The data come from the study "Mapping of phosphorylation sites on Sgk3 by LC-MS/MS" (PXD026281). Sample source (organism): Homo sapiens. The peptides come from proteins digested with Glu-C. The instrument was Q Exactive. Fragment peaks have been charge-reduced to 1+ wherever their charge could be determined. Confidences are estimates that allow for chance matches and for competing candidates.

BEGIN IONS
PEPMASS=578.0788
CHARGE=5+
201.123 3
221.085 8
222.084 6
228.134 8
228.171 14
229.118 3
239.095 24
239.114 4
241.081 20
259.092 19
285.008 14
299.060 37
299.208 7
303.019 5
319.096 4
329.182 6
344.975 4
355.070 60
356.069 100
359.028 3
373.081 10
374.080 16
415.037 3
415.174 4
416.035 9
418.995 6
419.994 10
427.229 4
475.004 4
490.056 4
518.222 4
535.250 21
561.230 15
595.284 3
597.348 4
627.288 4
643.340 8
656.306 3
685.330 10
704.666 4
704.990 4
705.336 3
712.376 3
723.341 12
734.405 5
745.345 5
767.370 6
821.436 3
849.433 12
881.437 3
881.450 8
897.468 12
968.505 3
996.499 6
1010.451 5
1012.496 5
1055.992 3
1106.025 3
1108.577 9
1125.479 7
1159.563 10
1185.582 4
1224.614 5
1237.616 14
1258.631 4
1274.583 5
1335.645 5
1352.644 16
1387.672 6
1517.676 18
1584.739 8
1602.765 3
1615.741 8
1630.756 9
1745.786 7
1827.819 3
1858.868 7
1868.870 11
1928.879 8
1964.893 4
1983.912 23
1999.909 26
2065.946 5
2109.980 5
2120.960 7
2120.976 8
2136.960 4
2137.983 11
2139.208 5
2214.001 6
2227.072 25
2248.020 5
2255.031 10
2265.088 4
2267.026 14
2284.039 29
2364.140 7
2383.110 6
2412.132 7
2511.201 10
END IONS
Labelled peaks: nothing assigned
Ranked matches: no confident match
Measured neutral mass: 2885.358 Da